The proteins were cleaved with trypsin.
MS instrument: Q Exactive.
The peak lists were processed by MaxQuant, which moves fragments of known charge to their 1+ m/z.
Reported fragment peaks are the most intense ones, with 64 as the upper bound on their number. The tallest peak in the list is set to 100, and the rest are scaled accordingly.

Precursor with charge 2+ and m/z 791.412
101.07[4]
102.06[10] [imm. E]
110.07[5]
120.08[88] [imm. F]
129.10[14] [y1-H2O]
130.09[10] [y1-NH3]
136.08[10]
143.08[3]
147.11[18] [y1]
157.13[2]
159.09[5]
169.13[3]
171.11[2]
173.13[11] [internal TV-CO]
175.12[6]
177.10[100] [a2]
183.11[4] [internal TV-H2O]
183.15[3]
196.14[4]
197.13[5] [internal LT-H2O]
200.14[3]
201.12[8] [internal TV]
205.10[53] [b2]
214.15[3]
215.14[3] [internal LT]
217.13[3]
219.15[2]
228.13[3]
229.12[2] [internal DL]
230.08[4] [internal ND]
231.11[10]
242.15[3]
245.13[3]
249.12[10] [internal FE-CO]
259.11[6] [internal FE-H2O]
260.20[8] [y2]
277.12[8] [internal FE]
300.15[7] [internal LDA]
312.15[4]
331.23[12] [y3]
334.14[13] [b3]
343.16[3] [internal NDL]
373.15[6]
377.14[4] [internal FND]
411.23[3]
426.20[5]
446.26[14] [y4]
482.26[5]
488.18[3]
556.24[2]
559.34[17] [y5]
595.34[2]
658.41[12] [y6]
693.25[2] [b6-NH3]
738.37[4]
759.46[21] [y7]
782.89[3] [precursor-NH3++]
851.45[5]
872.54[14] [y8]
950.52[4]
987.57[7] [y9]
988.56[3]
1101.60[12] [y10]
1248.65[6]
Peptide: GFEFNDLTVLDALK
Match confidence: 0.99
Modified residues: none; Molecular formula: C73H112N16O23; Calculated mass: 1580.8086 Da; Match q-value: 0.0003; Measured neutral mass: 1580.809 Da; Residues the ladder does not order: G1-F2